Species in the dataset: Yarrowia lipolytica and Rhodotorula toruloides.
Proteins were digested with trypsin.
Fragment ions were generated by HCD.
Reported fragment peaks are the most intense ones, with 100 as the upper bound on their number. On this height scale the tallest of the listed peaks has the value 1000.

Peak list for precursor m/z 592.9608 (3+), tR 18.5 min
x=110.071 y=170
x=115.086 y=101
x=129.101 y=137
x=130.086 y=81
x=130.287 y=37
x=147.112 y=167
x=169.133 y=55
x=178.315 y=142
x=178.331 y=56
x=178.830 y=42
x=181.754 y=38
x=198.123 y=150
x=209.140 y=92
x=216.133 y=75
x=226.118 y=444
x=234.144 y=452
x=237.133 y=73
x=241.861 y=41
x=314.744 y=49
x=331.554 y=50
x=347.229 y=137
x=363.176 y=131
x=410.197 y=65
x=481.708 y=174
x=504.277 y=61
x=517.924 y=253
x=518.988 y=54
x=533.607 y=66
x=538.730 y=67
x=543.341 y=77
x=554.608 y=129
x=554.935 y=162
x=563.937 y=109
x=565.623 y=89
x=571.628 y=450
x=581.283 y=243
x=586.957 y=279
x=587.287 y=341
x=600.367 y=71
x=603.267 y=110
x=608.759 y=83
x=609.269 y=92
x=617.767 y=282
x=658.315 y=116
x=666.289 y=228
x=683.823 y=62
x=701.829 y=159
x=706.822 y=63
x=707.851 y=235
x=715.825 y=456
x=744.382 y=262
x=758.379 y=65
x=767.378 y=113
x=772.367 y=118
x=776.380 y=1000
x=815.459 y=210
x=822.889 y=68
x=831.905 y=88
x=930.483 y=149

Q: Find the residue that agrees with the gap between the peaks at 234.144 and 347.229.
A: Here the gap is 113.085, a match for leucine or isoleucine (L/I) with its residue mass of 113.084.

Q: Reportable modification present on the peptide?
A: Yes: oxidation on M5.

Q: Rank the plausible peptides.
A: PQHVM[Oxidation]THDNTGPVISK
Posterior probability: 0.95
Next best: PQHVMTH[Oxidation]DNTGPVISK 0.05

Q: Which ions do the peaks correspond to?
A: 147.112 is y(1); 234.144 is y(2); 347.229 is y(3); 600.367 is y(6); 815.459 is y(8); 930.483 is y(9); 658.315 is y(12)^2; 707.851 is y(13)^2; 776.380 is y(14)^2; 517.924 is y(14)^3; 226.118 is b(2); 363.176 is b(3); 481.708 is b(8)^2; 538.730 is b(9)^2; 617.767 is b(11)^2; 666.289 is b(12)^2; 715.825 is b(13)^2; 772.367 is b(14)^2; 129.101 is y(1)-18; 130.086 is y(1)-17; 216.133 is y(2)-18; 744.382 is y(14)-64^2; 767.378 is y(14)-18^2; 608.759 is b(11)-18^2; 706.822 is b(13)-18^2; 198.123 is a(2); 571.628 is precursor-64^3; 586.957 is precursor-18^3; 587.287 is precursor-17^3; 209.140 is int. HV-28; 237.133 is int. HV; 110.071 is H immonium